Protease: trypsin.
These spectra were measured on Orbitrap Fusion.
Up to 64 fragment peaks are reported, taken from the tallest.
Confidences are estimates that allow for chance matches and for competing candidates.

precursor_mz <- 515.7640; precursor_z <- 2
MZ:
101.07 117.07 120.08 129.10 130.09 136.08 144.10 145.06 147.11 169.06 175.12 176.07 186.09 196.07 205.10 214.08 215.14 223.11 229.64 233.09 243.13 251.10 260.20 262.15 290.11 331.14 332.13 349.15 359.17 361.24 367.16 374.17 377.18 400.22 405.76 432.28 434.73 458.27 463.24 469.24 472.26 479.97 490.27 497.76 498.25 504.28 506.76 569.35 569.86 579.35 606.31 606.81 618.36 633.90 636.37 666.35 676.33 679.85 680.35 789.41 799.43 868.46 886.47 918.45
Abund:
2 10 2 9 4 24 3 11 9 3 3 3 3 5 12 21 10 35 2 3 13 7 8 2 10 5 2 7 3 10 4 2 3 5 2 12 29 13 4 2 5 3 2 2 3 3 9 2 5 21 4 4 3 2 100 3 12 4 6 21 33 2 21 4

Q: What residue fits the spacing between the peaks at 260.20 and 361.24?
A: Spacing 101.04 -> threonine (T), residue mass 101.05.

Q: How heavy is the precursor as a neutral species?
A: Applying (m/z − 1.00728) × 2 yields 1029.513 Da.

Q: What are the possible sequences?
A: GSSYGFATLK, probability 99%

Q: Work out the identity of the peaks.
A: {"147.11": "y1 +K", "260.20": "y2 +L", "361.24": "y3 +T", "432.28": "y4 +A", "579.35": "y5 +F", "636.37": "y6 +G", "799.43": "y7 +Y", "400.22": "y7^2", "886.47": "y8 +S", "145.06": "b2 +GS", "129.10": "y1-H2O", "130.09": "y1-NH3", "618.36": "y6-H2O", "868.46": "y8-H2O", "434.73": "y8-H2O^2", "214.08": "b3-H2O", "117.07": "a2", "506.76": "precursor-H2O^2", "205.10": "internal GF", "215.14": "internal TL", "223.11": "internal SY-CO", "233.09": "internal SY-H2O", "251.10": "internal SY", "377.18": "internal GFAT", "120.08": "immonium F", "136.08": "immonium Y"}

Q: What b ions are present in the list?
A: b2.

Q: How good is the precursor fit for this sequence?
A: We calculate m/z 515.7638, so the error is +0.3 ppm.